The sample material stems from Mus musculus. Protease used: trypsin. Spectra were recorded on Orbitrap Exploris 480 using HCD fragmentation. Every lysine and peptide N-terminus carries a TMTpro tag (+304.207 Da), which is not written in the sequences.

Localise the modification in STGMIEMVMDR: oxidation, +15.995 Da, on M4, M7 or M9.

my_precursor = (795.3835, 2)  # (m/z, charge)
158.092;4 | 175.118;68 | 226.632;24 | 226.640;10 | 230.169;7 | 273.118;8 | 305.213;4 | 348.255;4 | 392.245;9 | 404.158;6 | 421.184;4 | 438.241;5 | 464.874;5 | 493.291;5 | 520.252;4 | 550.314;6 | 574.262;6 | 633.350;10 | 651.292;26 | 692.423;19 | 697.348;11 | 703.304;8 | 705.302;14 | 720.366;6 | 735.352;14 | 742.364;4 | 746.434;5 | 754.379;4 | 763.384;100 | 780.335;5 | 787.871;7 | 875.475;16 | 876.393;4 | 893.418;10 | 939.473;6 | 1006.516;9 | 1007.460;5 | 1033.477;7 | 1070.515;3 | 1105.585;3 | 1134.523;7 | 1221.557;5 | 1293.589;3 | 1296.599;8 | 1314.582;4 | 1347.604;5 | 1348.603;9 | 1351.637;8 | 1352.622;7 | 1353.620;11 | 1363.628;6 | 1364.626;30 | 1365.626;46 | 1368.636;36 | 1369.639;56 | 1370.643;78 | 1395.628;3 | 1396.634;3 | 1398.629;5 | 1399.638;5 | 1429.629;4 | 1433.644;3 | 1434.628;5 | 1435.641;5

So it is M4: STGM(ox)IEMVMDR. What is seen for y5+ at 651.292, b4+ at 697.348 and y7+ at 893.418 fits M4 and does not fit M7. A modification at M4 accounts for y5+ at 651.292, b4+ at 697.348 and y7+ at 893.418, whereas one at M9 does not.

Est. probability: 99%
Peak assignments: y1+ at 175.118, y3+ at 421.184, y4+ at 520.252, y5+ at 651.292, y6+ at 780.335, y7+ at 893.418, b1+ at 392.245, b2+ at 493.291, b3+ at 550.314, b4+ at 697.348, b6+ at 939.473, b7+ at 1070.515, y1-NH3+ at 158.092, y2-NH3+ at 273.118, y3-NH3+ at 404.158, y7-NH3+ at 876.393, y9-CH4SO+ at 1033.477, y10-CH4SO+ at 1134.523, b4-CH4SO+ at 633.350, b5-CH4SO+ at 746.434, b6-CH4SO+ at 875.475, b7-CH4SO+ at 1006.516, b8-CH4SO+ at 1105.585, b10-CH4SO+ at 1351.637, precursor-CH4SO++ at 763.384, intact tag at 305.213, b10-CH4SO+ isotope at 1352.622, b10-CH4SO+ 2nd isotope at 1353.620